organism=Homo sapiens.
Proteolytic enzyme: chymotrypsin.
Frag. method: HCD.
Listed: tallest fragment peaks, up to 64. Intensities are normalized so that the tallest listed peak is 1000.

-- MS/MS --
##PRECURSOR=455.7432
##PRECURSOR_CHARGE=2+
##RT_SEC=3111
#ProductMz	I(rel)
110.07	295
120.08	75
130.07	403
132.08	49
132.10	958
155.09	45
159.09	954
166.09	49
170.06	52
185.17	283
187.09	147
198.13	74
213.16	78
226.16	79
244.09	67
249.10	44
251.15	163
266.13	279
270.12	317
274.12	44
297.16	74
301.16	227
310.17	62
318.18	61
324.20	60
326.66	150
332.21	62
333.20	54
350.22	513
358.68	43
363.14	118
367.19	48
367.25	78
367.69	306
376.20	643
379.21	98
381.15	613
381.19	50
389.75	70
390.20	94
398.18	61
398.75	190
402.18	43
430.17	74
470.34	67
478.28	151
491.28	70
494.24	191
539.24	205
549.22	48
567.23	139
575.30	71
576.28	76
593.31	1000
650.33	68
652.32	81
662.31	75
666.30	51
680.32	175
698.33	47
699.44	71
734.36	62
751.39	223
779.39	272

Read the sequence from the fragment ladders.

The neutral mass is 909.472 Da for the 2+ precursor at m/z 455.7432.

In the y series, reading runs from the C-terminus and begins at water plus a proton (19.018):
y1 132.10: +113.08 = L/I
y2 318.18: +186.08 = W
y(n) 698.33: +380.15 = a gap, left open
Remainder from the last y ion to MH+: 212.15 = perhaps L/I + V (order unknown)

From the N-terminus, the b series, with one proton (1.007) as its origin:
b2 213.16: +212.15 = perhaps L/I + V (order unknown)
b3 350.22: +137.06 = H
b4 478.28: +128.06 = Q
b5 593.31: +115.03 = D
b6 779.39: +186.08 = W
From the end of the b ladder to the whole peptide (MH+, less water): 113.08 = L/I

Sequence with mass gaps: [gap 212.15]HQDWL. Any L could be I.

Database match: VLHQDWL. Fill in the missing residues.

- VL: calculated 212.152, observed 212.15
The whole peptide comes to 909.471 Da, against 909.472 measured.

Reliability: very strong
Fragment ions:
110.07 → imm H
132.10 → y1
159.09 → imm W
185.17 → a2
213.16 → b2
244.09 → internal QD
251.15 → internal LH
266.13 → internal HQ
297.16 → b5^2
318.18 → y2
332.21 → b3-18
350.22 → b3
379.21 → internal LHQ
381.15 → internal HQD
381.19 → b6-18^2
390.20 → b6^2
430.17 → internal QDW
478.28 → b4
494.24 → internal LHQD
567.23 → internal HQDW
575.30 → b5-18
576.28 → b5-17
593.31 → b5
680.32 → y5-18
698.33 → y5
751.39 → a6
779.39 → b6